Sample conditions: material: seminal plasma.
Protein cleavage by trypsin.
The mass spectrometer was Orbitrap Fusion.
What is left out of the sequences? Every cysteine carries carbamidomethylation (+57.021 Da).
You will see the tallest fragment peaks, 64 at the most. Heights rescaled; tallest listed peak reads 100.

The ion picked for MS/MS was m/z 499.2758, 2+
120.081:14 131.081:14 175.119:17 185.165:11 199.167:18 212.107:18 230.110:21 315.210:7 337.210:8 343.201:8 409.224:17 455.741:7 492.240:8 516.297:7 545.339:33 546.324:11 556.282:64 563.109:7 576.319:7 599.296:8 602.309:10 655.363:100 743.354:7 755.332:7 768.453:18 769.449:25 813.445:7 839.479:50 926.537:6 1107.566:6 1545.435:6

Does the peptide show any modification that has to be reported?
No, nothing to report.

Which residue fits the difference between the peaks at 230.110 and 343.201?
The residue mass of leucine or isoleucine (L/I) is 113.084, which matches the gap of 113.091.

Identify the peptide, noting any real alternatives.
* ASALVFFSR	confident, 99%

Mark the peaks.
655.363: y5 | 556.282: y4 | 839.479: y7 | 230.110: b3 | 768.453: y6 | 212.107: b3-H2O | 175.119: y1 | 409.224: y3 | 120.081: F immonium | 131.081: a2 | 343.201: b4